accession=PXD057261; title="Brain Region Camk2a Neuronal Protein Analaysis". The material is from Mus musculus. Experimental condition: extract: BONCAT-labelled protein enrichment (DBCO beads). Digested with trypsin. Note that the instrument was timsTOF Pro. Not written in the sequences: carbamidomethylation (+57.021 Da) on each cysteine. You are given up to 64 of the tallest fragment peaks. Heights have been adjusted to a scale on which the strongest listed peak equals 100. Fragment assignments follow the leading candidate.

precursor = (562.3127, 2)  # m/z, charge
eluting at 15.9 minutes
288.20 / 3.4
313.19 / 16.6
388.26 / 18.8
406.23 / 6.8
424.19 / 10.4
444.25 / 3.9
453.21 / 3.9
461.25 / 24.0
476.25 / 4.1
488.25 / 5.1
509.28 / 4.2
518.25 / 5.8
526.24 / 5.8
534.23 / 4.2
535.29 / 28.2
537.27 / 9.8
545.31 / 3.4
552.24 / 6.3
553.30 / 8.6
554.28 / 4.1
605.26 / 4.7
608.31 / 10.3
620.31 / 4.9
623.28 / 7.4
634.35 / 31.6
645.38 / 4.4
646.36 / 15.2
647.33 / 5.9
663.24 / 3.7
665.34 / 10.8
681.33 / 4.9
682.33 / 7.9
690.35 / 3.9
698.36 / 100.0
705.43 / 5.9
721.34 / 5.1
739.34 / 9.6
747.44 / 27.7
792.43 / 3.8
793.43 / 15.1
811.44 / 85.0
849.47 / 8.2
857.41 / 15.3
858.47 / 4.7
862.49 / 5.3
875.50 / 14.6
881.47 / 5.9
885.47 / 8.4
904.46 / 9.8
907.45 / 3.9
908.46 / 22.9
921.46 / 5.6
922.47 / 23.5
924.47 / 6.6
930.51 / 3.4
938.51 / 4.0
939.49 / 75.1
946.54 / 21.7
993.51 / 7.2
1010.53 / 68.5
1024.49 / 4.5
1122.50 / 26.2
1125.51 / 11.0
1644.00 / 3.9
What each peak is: {"698.36": "y5", "811.44": "y6", "939.49": "y7", "1010.53": "y8", "634.35": "y5-CH4SO", "535.29": "y4", "747.44": "y6-CH4SO", "922.47": "y7-NH3", "388.26": "y3", "313.19": "b3", "875.50": "y7-CH4SO", "424.19": "int LYM(+15.99)", "537.27": "int LYM(+15.99)I", "553.30": "prec-H2O²⁺", "849.47": "b7", "993.51": "y8-NH3", "406.23": "y6²⁺", "681.33": "y5-NH3", "476.25": "int AQLY"}
Peptide call: IAQLYM(+15.99)IQK
Reliability: confident, 99%
Also possible: -
Chemical formula: C51H86N12O14S
Explained intensity: 61%
From protein: Membrane-associated phosphatidylinositol transfer protein 2 (Pitpnm2, Q6ZPQ6)
Residues: 19-27
Precursor neutral mass: 1122.611 Da